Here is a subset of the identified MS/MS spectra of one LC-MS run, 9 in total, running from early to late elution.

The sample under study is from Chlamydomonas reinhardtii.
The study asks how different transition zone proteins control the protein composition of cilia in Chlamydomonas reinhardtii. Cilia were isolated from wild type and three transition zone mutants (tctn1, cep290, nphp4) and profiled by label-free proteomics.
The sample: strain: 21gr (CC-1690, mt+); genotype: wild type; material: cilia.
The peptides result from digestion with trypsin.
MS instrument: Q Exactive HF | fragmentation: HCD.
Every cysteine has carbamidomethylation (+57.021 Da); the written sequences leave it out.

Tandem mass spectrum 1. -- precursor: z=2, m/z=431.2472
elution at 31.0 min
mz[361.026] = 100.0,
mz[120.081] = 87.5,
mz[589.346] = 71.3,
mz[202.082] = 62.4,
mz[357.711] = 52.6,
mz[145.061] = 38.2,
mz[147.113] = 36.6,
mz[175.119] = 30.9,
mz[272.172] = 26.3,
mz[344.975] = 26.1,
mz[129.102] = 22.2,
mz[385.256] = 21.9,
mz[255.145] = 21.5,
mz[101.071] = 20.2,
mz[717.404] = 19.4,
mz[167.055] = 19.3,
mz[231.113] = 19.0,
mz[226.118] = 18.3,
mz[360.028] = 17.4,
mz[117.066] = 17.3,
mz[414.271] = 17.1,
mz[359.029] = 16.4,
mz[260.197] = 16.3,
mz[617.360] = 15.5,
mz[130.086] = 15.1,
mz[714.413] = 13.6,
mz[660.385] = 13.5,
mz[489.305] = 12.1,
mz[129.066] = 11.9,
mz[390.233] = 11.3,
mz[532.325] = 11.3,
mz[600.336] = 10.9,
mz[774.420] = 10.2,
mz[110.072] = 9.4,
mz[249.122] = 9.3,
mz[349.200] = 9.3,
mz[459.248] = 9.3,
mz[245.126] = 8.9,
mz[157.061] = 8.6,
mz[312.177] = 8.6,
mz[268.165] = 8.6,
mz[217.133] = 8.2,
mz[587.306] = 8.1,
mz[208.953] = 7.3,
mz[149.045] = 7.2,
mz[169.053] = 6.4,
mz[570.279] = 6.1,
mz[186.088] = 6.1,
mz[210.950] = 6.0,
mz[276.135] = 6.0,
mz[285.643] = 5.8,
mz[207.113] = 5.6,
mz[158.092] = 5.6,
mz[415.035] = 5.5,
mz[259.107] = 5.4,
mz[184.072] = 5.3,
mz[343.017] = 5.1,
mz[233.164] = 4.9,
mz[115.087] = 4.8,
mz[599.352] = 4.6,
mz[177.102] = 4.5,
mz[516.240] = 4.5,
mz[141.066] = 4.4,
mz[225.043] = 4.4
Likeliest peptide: FPQVSGVK
Est. probability: 99%
Runners-up: none
Monoisotopic mass: 860.4756 Da
Matched intensity: 30%
Order not fixed by the main ion series: S5-V7
Interpreted peaks:
- 147.113: y1+ +K
- 390.233: y4+ +SGV
- 489.305: y5+ +V
- 617.360: y6+ +Q
- 714.413: y7+ +P
- 357.711: y7++
- 245.126: b2+ +FP
- 129.102: y1-H2O+
- 130.086: y1-NH3+
- 599.352: y6-H2O+
- 600.336: y6-NH3+
- 349.200: y7-NH3++
- 217.133: a2+
- 101.071: imm(Q)
- 120.081: imm(F)
Likely also present: SGGAGFLPR (2+, m/z 431.23): b2+ 145.061, y1+ 175.119, b3+ 202.082, y2+ 272.172, y3+ 385.256, y4+ 532.325, y5+ 589.346, y6+ 660.385, y7+ 717.404, y8+ 774.420

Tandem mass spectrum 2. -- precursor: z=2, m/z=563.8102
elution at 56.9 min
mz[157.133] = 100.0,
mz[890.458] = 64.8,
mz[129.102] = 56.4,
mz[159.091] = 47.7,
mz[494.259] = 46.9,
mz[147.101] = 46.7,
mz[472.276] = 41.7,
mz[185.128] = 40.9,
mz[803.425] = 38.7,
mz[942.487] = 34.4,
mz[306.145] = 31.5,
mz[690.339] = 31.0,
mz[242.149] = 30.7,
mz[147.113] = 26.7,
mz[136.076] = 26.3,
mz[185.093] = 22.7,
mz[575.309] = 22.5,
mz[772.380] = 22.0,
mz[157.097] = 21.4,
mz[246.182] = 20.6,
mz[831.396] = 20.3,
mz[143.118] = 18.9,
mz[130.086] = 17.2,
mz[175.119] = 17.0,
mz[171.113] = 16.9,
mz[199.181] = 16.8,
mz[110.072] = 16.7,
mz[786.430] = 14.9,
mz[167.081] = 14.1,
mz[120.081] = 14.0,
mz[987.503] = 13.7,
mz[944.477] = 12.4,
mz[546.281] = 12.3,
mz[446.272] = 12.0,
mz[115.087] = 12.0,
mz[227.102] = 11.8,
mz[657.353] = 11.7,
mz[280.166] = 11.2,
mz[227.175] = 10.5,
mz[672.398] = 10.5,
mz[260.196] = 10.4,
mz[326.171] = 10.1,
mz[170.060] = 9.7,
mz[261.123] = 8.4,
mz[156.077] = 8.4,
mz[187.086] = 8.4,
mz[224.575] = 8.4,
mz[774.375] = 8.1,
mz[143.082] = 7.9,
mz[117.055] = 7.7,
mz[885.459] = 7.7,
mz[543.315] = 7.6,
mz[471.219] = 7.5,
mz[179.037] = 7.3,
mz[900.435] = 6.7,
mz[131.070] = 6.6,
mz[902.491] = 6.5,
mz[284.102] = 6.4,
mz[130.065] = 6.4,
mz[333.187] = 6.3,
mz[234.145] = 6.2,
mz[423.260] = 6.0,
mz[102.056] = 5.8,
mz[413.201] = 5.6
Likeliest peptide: ALGLDNAPEVK
Est. probability: 99%
Runners-up: none
Monoisotopic mass: 1125.6030 Da
Matched intensity: 35%
Order not fixed by the main ion series: A1-L2, P8-E9
Interpreted peaks:
- 147.113: y1+ +K
- 246.182: y2+ +V
- 472.276: y4+ +PE
- 543.315: y5+ +A
- 657.353: y6+ +N
- 772.380: y7+ +D
- 885.459: y8+ +L
- 942.487: y9+ +G
- 185.128: b2+ +AL
- 242.149: b3+ +G
- 129.102: y1-H2O+
- 130.086: y1-NH3+
- 157.133: a2+
- 326.171: internal-PEV
- 102.056: imm(E)

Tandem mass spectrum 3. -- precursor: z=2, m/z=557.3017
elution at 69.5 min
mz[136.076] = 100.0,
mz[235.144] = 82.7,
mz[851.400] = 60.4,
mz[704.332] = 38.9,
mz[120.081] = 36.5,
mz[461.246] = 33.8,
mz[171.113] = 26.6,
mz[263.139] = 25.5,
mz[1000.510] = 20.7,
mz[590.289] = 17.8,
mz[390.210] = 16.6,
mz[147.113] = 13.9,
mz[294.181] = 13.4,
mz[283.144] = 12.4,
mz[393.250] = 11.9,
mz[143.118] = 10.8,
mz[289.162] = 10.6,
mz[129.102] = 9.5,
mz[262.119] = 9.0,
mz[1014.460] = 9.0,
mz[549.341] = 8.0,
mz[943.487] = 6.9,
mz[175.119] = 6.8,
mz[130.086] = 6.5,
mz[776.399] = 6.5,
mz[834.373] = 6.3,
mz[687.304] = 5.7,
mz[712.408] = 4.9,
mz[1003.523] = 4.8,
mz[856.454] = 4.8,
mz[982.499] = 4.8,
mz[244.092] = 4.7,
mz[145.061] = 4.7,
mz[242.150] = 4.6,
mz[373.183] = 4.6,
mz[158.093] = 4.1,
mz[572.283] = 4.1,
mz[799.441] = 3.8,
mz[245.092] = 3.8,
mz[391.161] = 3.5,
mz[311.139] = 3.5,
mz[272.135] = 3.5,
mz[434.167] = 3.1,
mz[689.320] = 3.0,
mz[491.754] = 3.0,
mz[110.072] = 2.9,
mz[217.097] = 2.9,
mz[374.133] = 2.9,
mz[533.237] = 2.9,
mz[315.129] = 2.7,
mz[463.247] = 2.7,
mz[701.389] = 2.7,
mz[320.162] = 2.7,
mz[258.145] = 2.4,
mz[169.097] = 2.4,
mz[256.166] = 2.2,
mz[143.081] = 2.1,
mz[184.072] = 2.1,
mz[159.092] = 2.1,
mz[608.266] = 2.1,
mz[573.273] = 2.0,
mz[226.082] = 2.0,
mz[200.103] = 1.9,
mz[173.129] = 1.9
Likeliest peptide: IGSGSYGVVFK
Est. probability: 99%
Runners-up: none
Monoisotopic mass: 1112.5866 Da
Matched intensity: 41%
Order not fixed by the main ion series: G7-V8
Interpreted peaks:
- 147.113: y1+ +K
- 294.181: y2+ +F
- 393.250: y3+ +V
- 549.341: y5+ +GV
- 712.408: y6+ +Y
- 799.441: y7+ +S
- 856.454: y8+ +G
- 943.487: y9+ +S
- 1000.510: y10+ +G
- 171.113: b2+ +IG
- 258.145: b3+ +S
- 129.102: y1-H2O+
- 130.086: y1-NH3+
- 463.247: y9-H2O++
- 982.499: y10-H2O+
- 491.754: y10-H2O++
- 143.118: a2+
- 256.166: internal-GVV
- 320.162: internal-YGV
- 120.081: imm(F)
- 136.076: imm(Y)

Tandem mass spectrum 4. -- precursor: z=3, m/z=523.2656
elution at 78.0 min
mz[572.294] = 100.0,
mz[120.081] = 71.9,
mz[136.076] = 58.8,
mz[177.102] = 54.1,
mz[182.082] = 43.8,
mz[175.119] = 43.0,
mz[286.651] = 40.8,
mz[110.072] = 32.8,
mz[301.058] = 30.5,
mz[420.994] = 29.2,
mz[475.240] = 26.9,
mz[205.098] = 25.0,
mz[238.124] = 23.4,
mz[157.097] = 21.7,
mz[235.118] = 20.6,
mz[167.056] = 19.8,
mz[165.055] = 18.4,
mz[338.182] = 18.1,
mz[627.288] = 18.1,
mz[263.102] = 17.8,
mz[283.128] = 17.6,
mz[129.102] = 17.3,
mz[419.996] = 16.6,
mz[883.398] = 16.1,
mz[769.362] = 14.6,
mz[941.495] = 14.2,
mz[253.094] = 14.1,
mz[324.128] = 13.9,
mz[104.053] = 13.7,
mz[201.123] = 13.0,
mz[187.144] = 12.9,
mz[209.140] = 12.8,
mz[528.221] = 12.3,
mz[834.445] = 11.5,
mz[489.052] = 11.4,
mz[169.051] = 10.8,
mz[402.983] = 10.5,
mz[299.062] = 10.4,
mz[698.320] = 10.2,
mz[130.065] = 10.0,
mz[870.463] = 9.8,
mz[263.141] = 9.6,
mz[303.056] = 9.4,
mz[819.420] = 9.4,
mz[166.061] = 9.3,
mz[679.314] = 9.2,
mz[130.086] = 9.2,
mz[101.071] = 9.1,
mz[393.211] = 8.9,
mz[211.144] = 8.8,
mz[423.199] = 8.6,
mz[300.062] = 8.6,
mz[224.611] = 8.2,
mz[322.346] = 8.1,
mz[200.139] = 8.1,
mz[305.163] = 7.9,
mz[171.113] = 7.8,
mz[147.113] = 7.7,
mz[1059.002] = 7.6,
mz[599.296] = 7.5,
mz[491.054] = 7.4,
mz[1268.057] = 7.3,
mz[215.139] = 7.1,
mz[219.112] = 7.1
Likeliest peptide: GFADHVAANLPHYR
Est. probability: 99%
Runners-up: none
Monoisotopic mass: 1566.7692 Da
Matched intensity: 57%
Order not fixed by the main ion series: G1-F2, A3-H5
Interpreted peaks:
- 175.119: y1+ +R
- 338.182: y2+ +Y
- 475.240: y3+ +H
- 238.124: y3++
- 572.294: y4+ +P
- 286.651: y4++
- 870.463: y7+ +ANL
- 941.495: y8+ +A
- 205.098: b2+ +GF
- 528.221: b5+ +ADH
- 627.288: b6+ +V
- 698.320: b7+ +A
- 769.362: b8+ +A
- 883.398: b9+ +N
- 177.102: a2+
- 599.296: a6+
- 171.113: internal-VA
- 211.144: internal-LP
- 219.112: internal-FA
- 235.118: internal-PH
- 253.094: internal-DH
- 324.128: internal-ADH
- 423.199: internal-ADHV
- 110.072: imm(H)
- 120.081: imm(F)
- 136.076: imm(Y)

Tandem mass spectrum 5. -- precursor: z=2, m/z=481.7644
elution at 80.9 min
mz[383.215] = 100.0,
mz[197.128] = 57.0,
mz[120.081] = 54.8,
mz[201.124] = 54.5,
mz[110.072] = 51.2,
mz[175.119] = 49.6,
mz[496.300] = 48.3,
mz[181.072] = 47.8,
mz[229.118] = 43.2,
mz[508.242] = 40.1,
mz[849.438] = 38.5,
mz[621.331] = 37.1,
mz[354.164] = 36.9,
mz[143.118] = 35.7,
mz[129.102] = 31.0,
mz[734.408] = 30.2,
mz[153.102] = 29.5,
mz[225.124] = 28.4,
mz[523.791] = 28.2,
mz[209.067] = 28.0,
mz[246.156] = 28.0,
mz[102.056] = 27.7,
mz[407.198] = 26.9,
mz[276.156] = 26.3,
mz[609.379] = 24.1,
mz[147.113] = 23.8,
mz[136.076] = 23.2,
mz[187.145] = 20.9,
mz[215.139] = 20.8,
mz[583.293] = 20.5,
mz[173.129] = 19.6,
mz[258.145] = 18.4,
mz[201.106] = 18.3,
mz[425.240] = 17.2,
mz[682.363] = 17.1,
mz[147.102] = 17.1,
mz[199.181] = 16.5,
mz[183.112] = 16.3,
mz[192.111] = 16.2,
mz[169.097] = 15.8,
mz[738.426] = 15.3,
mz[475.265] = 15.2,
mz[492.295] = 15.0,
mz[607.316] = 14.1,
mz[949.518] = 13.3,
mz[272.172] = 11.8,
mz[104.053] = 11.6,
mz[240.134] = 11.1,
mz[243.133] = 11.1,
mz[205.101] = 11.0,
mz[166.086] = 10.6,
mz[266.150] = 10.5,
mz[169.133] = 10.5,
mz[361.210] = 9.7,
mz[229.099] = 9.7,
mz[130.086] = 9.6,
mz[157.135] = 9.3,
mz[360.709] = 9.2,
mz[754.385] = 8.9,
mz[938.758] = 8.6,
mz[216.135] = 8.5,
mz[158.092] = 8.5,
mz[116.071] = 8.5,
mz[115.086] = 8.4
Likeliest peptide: IDILTMEK
Est. probability: 99%
Runners-up: none
Monoisotopic mass: 961.5154 Da
Matched intensity: 27%
Order not fixed by the main ion series: none
Interpreted peaks:
- 147.113: y1+ +K
- 276.156: y2+ +E
- 407.198: y3+ +M
- 508.242: y4+ +T
- 621.331: y5+ +L
- 734.408: y6+ +I
- 849.438: y7+ +D
- 229.118: b2+ +ID
- 129.102: y1-H2O+
- 130.086: y1-NH3+
- 258.145: y2-H2O+
- 201.124: a2+
- 102.056: imm(E)
- 104.053: imm(M)

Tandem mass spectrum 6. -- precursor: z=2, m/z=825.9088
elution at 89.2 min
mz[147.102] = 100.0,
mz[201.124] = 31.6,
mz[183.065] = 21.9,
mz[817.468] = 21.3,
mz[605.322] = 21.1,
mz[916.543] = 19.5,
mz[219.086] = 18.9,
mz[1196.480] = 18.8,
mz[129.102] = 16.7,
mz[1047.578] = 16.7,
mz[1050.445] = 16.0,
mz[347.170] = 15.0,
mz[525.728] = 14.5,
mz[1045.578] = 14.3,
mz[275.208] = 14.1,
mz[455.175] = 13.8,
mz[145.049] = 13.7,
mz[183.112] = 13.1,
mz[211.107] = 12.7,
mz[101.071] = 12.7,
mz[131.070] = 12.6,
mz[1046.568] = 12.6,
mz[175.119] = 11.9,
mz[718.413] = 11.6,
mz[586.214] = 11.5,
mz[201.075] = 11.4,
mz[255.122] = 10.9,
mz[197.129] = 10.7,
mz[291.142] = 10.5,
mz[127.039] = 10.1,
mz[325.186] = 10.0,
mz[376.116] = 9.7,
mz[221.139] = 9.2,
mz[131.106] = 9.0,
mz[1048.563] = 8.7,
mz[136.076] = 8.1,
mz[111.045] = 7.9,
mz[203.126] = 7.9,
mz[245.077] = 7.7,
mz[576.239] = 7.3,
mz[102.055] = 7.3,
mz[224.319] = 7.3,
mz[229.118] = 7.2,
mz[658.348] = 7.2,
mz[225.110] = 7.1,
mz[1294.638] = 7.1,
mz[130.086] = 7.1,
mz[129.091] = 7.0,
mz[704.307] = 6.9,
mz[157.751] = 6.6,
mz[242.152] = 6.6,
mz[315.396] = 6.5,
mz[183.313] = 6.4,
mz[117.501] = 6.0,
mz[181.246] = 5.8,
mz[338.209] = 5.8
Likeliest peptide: EVEDMMVVITNDKK
Est. probability: 99%
Runners-up: none
Monoisotopic mass: 1649.8004 Da
Matched intensity: 30%
Order not fixed by the main ion series: E1-V2, E3-M5, T10-D12
Interpreted peaks:
- 275.208: y2+ +KK
- 605.322: y5+ +TND
- 718.413: y6+ +I
- 817.468: y7+ +V
- 916.543: y8+ +V
- 1047.578: y9+ +M
- 229.118: b2+ +EV
- 129.102: y1-H2O+
- 130.086: y1-NH3+
- 211.107: b2-H2O+
- 455.175: b4-H2O+
- 586.214: b5-H2O+
- 102.055: a1+
- 201.124: a2+
- 376.116: internal-EDM

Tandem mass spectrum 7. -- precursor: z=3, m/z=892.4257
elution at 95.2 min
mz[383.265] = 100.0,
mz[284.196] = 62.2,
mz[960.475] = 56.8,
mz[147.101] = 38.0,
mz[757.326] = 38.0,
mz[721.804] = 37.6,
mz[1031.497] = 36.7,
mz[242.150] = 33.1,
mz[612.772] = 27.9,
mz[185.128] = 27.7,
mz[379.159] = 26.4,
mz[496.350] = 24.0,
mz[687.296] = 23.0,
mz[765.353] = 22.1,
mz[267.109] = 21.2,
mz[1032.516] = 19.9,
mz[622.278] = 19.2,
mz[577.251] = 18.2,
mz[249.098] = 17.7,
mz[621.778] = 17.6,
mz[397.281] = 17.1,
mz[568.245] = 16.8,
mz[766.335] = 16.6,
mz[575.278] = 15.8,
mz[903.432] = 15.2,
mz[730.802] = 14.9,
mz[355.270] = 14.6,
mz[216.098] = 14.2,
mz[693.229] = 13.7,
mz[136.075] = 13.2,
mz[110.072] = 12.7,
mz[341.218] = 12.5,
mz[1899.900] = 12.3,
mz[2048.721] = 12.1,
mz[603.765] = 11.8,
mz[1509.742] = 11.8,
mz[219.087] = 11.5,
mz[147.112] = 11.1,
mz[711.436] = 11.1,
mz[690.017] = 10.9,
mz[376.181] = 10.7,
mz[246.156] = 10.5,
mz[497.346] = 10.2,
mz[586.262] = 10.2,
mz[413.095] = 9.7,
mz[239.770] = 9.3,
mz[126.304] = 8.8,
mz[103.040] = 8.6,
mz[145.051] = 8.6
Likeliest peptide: EHGPEHPNTATAMSALAGSLQAQGGDK
Est. probability: 90%
Runners-up: none
Monoisotopic mass: 2674.2405 Da
Matched intensity: 44%
Order not fixed by the main ion series: E1-H2, G3-H6, P7-T11, M13-S14, G18-Q21, A22-Q23, G24-D26
Interpreted peaks:
- 147.112: y1+ +K
- 376.181: y4+ +GGD
- 575.278: y6+ +AQ
- 960.475: y10+
- 1031.497: y11+ +A
- 267.109: b2+ +EH
- 687.296: b6+
- 586.262: b11++
- 621.778: b12++ +A
- 730.802: b14++ +MS
- 766.335: b15++ +A
- 249.098: b2-H2O+
- 577.251: b11-H2O++
- 612.772: b12-H2O++
- 721.804: b14-H2O++
- 757.326: b15-H2O++
- 216.098: internal-AGS
- 242.150: internal-LAG
- 110.072: imm(H)
- 622.278: b12++ 13C

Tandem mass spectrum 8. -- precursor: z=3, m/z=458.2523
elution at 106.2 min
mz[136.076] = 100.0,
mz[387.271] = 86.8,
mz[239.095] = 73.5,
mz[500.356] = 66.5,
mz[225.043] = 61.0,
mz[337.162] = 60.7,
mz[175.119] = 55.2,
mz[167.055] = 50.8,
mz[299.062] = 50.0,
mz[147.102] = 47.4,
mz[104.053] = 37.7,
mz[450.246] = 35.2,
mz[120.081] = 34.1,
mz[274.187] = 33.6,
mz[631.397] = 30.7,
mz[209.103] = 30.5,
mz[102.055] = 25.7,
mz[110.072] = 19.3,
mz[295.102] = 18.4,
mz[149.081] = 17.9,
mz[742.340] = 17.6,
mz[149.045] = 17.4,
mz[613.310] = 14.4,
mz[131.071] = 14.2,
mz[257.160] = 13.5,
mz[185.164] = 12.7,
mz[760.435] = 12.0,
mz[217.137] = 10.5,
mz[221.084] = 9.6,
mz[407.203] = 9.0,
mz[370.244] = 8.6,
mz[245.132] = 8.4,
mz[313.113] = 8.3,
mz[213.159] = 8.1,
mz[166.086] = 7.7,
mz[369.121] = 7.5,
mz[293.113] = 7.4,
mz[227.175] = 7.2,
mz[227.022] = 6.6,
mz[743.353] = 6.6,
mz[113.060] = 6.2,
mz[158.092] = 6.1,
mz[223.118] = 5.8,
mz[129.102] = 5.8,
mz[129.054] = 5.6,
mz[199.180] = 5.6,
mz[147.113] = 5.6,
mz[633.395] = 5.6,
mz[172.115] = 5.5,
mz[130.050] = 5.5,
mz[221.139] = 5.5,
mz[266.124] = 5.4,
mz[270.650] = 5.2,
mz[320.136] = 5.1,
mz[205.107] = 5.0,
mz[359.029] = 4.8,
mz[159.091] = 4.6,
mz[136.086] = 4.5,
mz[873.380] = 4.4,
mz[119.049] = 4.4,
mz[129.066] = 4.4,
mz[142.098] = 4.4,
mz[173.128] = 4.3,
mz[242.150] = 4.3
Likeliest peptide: AHQLYEMILVR
Est. probability: 99%
Runners-up: none
Monoisotopic mass: 1371.7333 Da
Matched intensity: 56%
Order not fixed by the main ion series: A1-H2
Interpreted peaks:
- 175.119: y1+ +R
- 274.187: y2+ +V
- 387.271: y3+ +L
- 500.356: y4+ +I
- 631.397: y5+ +M
- 760.435: y6+ +E
- 209.103: b2+ +AH
- 337.162: b3+ +Q
- 450.246: b4+ +L
- 613.310: b5+ +Y
- 158.092: y1-NH3+
- 257.160: y2-NH3+
- 370.244: y3-NH3+
- 320.136: b3-NH3+
- 185.164: internal-LV-CO
- 199.180: internal-IL-CO
- 213.159: internal-LV
- 217.137: internal-MI-CO
- 227.175: internal-IL
- 242.150: internal-QL
- 245.132: internal-MI
- 266.124: internal-HQ
- 293.113: internal-YE
- 102.055: imm(E)
- 104.053: imm(M)
- 110.072: imm(H)
- 136.076: imm(Y)

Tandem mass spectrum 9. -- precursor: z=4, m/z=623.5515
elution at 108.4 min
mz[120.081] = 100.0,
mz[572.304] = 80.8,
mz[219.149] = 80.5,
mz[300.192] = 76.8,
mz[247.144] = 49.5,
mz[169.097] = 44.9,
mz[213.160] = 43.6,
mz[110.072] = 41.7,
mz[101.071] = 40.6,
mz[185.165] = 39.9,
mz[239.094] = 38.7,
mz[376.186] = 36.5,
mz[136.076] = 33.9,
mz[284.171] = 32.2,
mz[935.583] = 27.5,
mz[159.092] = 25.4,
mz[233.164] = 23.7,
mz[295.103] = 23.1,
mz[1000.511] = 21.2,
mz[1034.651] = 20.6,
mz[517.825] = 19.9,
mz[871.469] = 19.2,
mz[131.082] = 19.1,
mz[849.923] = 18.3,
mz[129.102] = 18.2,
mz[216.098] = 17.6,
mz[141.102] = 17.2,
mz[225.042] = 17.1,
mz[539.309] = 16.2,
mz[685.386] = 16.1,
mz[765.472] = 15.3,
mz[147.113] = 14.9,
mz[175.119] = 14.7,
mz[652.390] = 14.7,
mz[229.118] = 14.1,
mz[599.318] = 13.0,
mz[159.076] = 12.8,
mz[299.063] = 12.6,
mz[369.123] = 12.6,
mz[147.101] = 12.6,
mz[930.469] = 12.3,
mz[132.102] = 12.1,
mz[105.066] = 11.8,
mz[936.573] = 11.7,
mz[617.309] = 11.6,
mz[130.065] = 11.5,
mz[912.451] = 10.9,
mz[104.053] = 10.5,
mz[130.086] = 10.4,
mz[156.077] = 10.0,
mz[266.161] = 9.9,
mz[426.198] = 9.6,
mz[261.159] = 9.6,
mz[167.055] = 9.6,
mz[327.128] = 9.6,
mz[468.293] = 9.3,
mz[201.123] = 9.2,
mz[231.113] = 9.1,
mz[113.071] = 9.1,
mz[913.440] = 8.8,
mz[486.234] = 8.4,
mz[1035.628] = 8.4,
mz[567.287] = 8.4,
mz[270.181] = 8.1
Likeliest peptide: ASQFLDMPHNVHSEWLLSDHK
Est. probability: 90%
Runners-up: none
Monoisotopic mass: 2490.1750 Da
Matched intensity: 29%
Order not fixed by the main ion series: A1-S2, Q3-M7, P8-L16, S18-D19
Interpreted peaks:
- 147.113: y1+ +K
- 284.171: y2+ +H
- 486.234: y4+ +SD
- 599.318: y5+ +L
- 849.923: y14++
- 159.076: b2+ +AS
- 129.102: y1-H2O+
- 130.086: y1-NH3+
- 266.161: y2-H2O+
- 617.309: y10-H2O++
- 131.082: a2+
- 376.186: internal-FLD
- 101.071: imm(Q)
- 104.053: imm(M)
- 110.072: imm(H)
- 120.081: imm(F)
- 159.092: imm(W)